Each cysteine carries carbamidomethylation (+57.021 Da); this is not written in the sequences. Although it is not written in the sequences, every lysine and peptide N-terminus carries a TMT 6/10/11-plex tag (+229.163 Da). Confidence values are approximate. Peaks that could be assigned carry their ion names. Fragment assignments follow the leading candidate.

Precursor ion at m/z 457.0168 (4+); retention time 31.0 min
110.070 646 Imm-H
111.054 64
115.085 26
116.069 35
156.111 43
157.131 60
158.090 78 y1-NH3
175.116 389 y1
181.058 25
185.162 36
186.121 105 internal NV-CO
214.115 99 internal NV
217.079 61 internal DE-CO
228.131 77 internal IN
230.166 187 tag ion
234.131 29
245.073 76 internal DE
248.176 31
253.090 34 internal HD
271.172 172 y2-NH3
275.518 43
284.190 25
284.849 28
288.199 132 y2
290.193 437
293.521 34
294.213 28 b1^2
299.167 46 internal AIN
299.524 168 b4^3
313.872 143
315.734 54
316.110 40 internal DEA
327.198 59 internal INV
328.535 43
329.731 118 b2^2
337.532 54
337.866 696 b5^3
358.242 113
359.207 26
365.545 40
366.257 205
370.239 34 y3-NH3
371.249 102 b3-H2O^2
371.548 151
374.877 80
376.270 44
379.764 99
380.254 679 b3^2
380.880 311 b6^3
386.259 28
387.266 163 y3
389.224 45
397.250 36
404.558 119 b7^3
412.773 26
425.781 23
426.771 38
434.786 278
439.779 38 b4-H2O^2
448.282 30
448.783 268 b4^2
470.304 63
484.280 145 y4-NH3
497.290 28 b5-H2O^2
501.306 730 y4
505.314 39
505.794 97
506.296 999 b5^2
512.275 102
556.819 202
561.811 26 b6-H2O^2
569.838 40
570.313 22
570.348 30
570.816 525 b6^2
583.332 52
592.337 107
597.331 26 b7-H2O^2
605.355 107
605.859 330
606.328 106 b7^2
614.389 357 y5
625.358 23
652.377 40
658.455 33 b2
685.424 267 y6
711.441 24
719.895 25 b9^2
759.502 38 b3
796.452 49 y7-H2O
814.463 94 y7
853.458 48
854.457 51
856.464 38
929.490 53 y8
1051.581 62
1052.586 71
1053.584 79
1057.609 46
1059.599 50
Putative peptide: KATHDEAINVLR, 99%
Precursor error: -13.3 ppm | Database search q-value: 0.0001

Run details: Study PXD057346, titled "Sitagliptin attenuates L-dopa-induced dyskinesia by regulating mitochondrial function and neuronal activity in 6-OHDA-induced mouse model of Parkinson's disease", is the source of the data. This sample is of Mus musculus origin. Sample conditions: run type: fraction series; material: striatum; mixed conditions: vehicle + L-dopa and sitagliptin + L-dopa; fraction: fraction 01. Digestion of the proteins employed trypsin. Run on Orbitrap Exploris 240, fragmented with HCD.